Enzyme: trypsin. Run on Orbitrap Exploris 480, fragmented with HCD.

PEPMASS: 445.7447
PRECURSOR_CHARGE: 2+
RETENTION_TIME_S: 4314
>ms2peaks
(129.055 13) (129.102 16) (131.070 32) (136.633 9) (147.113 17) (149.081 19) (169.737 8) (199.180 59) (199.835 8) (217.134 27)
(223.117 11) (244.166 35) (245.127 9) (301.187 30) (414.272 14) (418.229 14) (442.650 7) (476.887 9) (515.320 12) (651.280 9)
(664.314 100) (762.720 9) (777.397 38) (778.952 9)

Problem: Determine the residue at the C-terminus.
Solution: That is lysine (K).

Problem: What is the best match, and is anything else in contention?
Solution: IIC[Methylthio]TLGPK, probability 99%

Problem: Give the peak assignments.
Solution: 147.113 [y1]; 244.166 [y2]; 301.187 [y3]; 414.272 [y4]; 515.320 [y5]; 664.314 [y6]; 777.397 [y7]; 129.102 [y1-H2O]; 199.180 [a2]